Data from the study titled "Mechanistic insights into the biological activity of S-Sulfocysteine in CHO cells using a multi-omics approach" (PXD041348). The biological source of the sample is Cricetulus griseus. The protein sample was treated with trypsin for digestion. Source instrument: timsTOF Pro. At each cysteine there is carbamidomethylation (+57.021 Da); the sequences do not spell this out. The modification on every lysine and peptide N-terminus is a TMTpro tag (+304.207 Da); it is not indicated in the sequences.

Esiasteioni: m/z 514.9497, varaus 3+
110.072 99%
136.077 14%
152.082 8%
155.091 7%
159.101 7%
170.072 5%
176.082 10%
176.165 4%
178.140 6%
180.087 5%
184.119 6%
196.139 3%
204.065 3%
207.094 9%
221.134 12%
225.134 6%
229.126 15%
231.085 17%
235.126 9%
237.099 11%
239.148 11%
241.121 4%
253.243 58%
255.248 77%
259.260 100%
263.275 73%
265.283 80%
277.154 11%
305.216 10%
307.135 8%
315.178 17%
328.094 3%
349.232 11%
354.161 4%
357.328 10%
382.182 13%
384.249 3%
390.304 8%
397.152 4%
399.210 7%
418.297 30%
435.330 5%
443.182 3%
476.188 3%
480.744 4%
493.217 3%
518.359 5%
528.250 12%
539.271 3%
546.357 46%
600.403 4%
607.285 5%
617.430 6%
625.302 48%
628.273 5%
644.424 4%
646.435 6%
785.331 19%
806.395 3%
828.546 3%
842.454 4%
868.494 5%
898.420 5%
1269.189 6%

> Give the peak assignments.
399.210 = y3 +HSR, 528.250 = y4 +E, 625.302 = y5 +P, 785.331 = y6 +C, 898.420 = y7 +L, 418.297 = b1 +L, 546.357 = b2 +Q, 382.182 = y3-NH3, 607.285 = y5-H2O, 390.304 = a1, 518.359 = a2, 617.430 = a3, 110.072 = imm. H, 305.216 = tag ion

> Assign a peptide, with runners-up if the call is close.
{"LQVLCPEHSR": "confident"}